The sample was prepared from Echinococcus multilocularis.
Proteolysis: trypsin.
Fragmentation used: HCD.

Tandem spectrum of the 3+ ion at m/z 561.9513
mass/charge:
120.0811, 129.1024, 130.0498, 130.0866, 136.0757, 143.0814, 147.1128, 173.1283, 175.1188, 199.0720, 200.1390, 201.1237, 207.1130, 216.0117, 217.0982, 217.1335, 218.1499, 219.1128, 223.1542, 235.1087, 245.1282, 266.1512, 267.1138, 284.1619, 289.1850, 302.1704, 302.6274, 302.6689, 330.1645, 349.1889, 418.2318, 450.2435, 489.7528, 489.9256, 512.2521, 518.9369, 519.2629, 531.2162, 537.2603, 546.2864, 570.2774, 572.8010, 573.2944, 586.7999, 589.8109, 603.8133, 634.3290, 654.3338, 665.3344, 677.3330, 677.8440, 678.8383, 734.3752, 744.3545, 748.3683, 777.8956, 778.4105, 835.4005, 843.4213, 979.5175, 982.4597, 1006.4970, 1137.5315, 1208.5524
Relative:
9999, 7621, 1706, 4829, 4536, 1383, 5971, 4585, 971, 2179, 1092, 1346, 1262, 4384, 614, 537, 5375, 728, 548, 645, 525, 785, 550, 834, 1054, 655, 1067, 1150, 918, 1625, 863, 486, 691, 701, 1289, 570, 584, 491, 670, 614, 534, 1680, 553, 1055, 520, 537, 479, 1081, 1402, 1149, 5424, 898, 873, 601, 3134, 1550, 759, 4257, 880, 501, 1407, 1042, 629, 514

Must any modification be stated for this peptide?
Yes. Modification list: acetylation on the N-terminus.

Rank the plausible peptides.
(ac)-SSLSKREENVYMAK
Estimated confidence: confident

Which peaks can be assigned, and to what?
129.1024 = y(1)-H2O | 130.0498 = b(1) | 130.0866 = y(1)-NH3 | 136.0757 = immonium Y | 147.1128 = y(1) | 199.0720 = b(2)-H2O | 200.1390 = y(2)-H2O | 201.1237 = y(2)-NH3 | 218.1499 = y(2) | 302.1704 = a(3) | 330.1645 = b(3) | 349.1889 = y(3) | 489.9256 = y(12)(3+) | 512.2521 = y(4) | 518.9369 = y(13)(3+) | 537.2603 = b(9)(2+) | 570.2774 = y(9)(2+) | 586.7999 = b(10)(2+) | 634.3290 = y(10)(2+) | 677.8440 = y(11)(2+) | 734.3752 = y(12)(2+) | 777.8956 = y(13)(2+)
Probable co-eluting peptide: AAFSAC(cam)VEAAK [z=2] - 143.0814 = b(2) | 289.1850 = y(3) | 418.2318 = y(4) | 748.3683 = y(7) | 835.4005 = y(8) | 982.4597 = y(9)